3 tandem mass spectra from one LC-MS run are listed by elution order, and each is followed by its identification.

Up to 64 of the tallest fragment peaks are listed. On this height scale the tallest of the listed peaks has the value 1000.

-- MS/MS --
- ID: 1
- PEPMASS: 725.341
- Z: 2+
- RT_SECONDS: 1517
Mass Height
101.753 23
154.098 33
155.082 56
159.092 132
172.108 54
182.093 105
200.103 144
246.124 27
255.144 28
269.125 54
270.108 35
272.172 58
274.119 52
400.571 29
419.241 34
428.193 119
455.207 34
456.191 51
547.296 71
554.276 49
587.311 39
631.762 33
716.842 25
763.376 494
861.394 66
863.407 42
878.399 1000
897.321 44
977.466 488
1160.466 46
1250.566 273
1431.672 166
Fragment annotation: 159.092 (W immonium); 172.108 (a2); 182.093 (b2-H2O); 200.103 (b2); 246.124 (internal SW-CO); 255.144 (y2-NH3); 269.125 (b3-H2O); 270.108 (b3-NH3); 272.172 (y2); 274.119 (internal SW); 419.241 (y3); 455.207 (b4-H2O); 456.191 (b4-NH3); 547.296 (y4); 554.276 (b5-H2O); 763.376 (y6); 878.399 (y7); 977.466 (y8); 1250.566 (y10)
Rank 1: QASWVDSEQFPR
Chance of being right: 0.99

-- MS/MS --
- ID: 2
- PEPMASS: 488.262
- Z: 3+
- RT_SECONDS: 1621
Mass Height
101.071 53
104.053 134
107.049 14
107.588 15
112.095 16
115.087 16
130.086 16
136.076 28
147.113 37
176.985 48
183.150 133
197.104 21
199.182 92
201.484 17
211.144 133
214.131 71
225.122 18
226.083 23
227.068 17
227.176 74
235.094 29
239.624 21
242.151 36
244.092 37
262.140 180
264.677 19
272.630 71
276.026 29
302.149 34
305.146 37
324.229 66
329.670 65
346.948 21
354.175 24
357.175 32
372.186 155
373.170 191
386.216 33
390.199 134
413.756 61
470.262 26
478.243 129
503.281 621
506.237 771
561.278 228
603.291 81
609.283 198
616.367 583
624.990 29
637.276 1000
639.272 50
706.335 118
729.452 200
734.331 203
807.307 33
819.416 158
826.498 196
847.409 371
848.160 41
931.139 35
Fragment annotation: 101.071 (Q immonium); 104.053 (M immonium); 130.086 (y1-NH3); 136.076 (Y immonium); 147.113 (y1); 183.150 (internal PL-CO); 197.104 (b2-NH3); 199.182 (internal LI-CO); 211.144 (internal PL); 214.131 (b2); 227.176 (internal LI); 242.151 (internal IQ); 244.092 (internal QD); 262.140 (y2); 324.229 (internal PLI); 357.175 (internal IQD); 372.186 (y3-H2O); 373.170 (y3-NH3); 390.199 (y3); 413.756 (y7++); 470.262 (internal IIQD); 478.243 (a4); 503.281 (y4); 506.237 (b4); 609.283 (a5); 616.367 (y5); 637.276 (b5); 706.335 (a6); 729.452 (y6); 734.331 (b6); 819.416 (a7); 826.498 (y7); 847.409 (b7)
Rank 1: GRYEMPLIIQDK
Chance of being right: 0.99

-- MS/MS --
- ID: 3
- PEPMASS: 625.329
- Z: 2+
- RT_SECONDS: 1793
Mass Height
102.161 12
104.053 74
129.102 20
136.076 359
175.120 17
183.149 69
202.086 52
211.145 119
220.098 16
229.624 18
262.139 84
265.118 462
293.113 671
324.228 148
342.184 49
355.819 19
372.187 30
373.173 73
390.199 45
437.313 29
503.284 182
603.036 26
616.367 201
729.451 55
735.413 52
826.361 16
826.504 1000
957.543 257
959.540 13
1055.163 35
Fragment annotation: 104.053 (M immonium); 129.102 (y1-H2O); 136.076 (Y immonium); 183.149 (internal PL-CO); 211.145 (internal PL); 262.139 (y2); 265.118 (a2); 293.113 (b2); 324.228 (internal PLI); 342.184 (internal MPL); 372.187 (y3-H2O); 373.173 (y3-NH3); 390.199 (y3); 437.313 (internal PLII); 503.284 (y4); 616.367 (y5); 729.451 (y6); 826.504 (y7); 957.543 (y8)
Rank 1: YEMPLIIQDK
Chance of being right: 0.99

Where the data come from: Sample species: Acanthamoeba castellanii str. Neff. Sample details: strain: Neff; material: purified mature cyst walls. The enzyme used for digestion was trypsin.